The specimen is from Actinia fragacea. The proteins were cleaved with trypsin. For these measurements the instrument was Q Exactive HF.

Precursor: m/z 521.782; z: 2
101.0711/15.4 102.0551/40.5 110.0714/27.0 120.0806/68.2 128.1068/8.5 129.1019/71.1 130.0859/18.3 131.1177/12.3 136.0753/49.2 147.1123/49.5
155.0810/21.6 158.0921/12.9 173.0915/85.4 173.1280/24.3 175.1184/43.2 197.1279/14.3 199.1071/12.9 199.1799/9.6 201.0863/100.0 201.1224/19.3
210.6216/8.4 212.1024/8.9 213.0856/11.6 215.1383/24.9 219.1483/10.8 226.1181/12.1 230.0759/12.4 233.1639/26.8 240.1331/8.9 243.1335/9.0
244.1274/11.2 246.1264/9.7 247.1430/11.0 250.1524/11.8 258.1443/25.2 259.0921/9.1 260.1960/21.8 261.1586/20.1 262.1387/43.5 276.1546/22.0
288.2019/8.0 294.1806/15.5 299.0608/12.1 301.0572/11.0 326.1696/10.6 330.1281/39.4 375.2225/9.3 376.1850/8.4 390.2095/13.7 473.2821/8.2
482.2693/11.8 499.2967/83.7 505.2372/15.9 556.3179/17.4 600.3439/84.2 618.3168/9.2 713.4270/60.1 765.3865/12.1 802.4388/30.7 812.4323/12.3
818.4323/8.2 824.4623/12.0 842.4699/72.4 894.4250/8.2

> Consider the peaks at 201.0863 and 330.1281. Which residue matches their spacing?
The two peaks differ by 129.0418; this matches glutamate (E), residue mass 129.0426.

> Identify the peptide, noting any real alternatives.
AEEITPNIR (99%)

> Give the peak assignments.
201.0863	b2
173.0915	a2
600.3439	y5
499.2967	y4
842.4699	y7
713.4270	y6
175.1184	y1
102.0551	Imm-E
330.1281	b3
158.0921	y1-NH3
824.4623	y7-H2O
482.2693	y4-NH3
250.1524	y4^2
288.2019	y2

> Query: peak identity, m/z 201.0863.
Peak at m/z 201.0863, assigned b2: the first 2 residues (AE), charge 1+.

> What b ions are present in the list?
b2 and b3.